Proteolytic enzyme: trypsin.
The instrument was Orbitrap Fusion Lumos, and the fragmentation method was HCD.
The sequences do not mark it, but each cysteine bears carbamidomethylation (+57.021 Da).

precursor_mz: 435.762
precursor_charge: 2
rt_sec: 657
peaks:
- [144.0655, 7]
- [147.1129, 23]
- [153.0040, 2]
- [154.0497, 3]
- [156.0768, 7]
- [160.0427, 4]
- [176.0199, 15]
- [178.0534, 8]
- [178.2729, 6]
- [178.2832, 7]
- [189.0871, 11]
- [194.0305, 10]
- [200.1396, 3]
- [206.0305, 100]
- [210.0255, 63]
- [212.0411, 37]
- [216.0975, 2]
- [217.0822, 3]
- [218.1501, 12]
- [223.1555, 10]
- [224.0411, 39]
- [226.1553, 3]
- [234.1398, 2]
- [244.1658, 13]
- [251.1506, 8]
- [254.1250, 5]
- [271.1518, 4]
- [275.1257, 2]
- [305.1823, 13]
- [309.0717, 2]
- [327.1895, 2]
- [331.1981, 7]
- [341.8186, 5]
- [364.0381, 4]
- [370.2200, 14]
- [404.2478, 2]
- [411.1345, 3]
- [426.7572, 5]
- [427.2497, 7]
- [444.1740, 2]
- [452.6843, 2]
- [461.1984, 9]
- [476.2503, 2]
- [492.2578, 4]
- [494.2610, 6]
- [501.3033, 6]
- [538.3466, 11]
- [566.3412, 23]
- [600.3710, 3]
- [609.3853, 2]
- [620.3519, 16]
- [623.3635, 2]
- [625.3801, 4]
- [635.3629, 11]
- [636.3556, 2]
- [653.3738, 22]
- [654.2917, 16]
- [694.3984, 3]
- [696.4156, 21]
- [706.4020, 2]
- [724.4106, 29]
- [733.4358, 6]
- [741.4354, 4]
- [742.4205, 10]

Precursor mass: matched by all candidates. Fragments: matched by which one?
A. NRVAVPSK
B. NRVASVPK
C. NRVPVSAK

Candidate C. Totals of matched b and y ions: 8 for A, 8 for B and 13 for C.

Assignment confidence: 0.99
Fragment assignments: 147.1129 is y1+; 200.1396 is y2-H2O+; 218.1501 is y2+; 234.1398 is b4++; 254.1250 is b2-NH3+; 271.1518 is b2+; 305.1823 is y3+; 327.1895 is b6++; 370.2200 is b3+; 404.2478 is y4+; 426.7572 is precursor-H2O++; 427.2497 is precursor-NH3++; 501.3033 is y5+; 538.3466 is a5+; 566.3412 is b5+; 600.3710 is y6+; 625.3801 is a6+; 635.3629 is b6-H2O+; 653.3738 is b6+; 696.4156 is a7+; 706.4020 is b7-H2O+; 724.4106 is b7+